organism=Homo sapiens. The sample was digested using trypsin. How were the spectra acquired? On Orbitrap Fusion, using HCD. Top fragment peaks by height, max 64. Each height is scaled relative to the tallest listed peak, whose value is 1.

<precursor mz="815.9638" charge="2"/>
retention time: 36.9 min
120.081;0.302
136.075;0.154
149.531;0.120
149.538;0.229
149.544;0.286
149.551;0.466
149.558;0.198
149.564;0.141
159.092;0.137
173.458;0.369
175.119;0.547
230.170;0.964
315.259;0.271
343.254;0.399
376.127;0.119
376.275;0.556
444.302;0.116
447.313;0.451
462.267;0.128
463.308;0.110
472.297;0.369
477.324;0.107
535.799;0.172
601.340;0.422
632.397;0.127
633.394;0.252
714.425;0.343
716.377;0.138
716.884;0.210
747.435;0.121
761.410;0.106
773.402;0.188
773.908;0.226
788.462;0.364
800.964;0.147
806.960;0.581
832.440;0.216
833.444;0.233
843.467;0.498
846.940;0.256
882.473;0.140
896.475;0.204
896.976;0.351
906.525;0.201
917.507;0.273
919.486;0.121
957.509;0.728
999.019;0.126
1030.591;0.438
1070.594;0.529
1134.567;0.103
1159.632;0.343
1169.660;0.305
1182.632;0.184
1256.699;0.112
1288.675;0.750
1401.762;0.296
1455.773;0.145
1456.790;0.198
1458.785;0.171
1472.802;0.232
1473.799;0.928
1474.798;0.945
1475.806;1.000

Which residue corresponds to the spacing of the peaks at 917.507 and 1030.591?
The gap amounts to 113.084; the matching residue is leucine or isoleucine (L/I) at residue mass 113.084.

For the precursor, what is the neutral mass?
The value is 1629.913 Da, the product of (m/z − 1.00728) and 2.

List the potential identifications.
(tmt)-LEELENLVSSLR
Estimated confidence: 99%

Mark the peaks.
{"y(1)": 175.12, "tag ion": 230.17, "a(1)": 315.26, "b(1)": 343.25, "a(2)": 444.30, "y(4)": 462.27, "b(2)": 472.30, "b(3)": 601.34, "b(4)": 714.43, "y(7)": 788.46, "prec-H2O²⁺": 806.96, "b(5)": 843.47, "y(8)": 917.51, "b(6)": 957.51, "y(9)": 1030.59, "b(7)": 1070.59, "y(10)": 1159.63, "b(8)": 1169.66, "b(9)": 1256.70, "y(11)": 1288.68}

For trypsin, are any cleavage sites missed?
The peptide contains none.